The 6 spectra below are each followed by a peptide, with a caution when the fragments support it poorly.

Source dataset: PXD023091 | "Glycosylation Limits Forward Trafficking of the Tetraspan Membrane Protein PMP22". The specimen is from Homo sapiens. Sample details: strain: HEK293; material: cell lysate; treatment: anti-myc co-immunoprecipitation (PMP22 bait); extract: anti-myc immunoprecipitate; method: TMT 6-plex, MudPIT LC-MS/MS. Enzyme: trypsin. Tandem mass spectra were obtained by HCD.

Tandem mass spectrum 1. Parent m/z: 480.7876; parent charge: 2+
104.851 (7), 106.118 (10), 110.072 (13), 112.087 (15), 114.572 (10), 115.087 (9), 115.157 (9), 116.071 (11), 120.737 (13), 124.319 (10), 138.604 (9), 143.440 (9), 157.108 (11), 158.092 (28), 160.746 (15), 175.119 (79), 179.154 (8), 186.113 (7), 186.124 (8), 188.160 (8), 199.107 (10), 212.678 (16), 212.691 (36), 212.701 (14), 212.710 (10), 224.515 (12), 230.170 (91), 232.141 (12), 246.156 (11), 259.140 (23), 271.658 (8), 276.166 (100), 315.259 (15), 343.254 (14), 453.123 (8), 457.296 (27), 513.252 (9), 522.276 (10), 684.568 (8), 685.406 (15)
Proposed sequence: [+229.1629]-LGGLDTR
Assignment confidence: unlikely
Competing matches: none in contention
Explained peaks:
m/z 112.09: R-NH3 immonium
m/z 157.11: y1-H2O
m/z 158.09: y1-NH3
m/z 175.12: y1
m/z 230.17: intact tag
m/z 259.14: y2-NH3
m/z 276.17: y2
m/z 315.26: a1
m/z 343.25: b1
m/z 457.30: b3
m/z 685.41: b5

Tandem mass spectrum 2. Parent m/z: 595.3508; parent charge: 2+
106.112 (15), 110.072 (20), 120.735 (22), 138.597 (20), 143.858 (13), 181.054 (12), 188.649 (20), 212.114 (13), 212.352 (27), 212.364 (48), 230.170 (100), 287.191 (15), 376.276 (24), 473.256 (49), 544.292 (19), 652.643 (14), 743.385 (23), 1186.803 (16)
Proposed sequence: [+229.1629]-GADAAQAK[+229.1629]
Assignment confidence: probable
Competing matches: none in contention
Elemental formula: C45[13C]8H90N12[15N]2O16
Share of listed intensity explained: 49%
Explained peaks:
m/z 230.17: intact tag
m/z 287.19: b1
m/z 376.28: y1
m/z 473.26: b3
m/z 544.29: b4
m/z 743.39: b6

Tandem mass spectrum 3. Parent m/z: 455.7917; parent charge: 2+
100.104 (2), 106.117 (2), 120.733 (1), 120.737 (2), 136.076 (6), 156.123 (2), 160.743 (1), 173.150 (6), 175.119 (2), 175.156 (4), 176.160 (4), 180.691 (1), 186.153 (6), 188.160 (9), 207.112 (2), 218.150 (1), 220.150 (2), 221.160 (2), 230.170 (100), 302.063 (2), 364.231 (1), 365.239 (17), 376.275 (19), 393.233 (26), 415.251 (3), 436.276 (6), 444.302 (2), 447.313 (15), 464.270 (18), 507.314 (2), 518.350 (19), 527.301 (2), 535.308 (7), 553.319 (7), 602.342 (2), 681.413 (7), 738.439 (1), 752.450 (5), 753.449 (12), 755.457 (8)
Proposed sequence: not identified

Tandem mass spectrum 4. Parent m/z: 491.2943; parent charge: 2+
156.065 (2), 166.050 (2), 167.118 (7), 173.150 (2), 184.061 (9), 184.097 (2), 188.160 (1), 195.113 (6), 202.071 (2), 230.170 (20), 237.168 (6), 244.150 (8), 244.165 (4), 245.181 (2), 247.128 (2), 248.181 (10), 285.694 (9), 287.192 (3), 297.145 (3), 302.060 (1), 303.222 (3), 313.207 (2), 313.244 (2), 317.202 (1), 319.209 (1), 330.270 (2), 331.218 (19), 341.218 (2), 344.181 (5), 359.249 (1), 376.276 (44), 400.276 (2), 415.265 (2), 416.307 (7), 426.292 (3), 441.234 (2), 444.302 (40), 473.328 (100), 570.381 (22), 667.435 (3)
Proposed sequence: unidentified

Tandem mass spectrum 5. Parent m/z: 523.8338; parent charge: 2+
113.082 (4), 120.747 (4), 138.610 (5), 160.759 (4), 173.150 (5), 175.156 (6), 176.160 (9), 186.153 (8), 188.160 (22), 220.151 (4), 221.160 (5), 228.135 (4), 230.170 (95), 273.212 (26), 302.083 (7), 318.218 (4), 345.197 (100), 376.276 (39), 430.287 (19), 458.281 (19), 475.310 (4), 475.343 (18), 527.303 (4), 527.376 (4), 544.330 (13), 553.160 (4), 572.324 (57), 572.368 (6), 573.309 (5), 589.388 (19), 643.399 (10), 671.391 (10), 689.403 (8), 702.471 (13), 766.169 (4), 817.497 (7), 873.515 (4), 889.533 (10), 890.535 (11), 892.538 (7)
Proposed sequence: unidentified

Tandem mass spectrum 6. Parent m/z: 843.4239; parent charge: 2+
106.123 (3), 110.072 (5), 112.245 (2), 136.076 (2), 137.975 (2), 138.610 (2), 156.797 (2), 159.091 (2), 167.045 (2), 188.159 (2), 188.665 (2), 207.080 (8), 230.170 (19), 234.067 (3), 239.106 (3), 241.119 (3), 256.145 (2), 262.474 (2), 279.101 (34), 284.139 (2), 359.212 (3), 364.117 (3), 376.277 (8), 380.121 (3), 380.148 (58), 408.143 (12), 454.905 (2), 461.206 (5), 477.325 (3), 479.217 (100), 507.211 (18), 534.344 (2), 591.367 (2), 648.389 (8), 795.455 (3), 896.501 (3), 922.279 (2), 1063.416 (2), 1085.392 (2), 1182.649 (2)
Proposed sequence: unidentified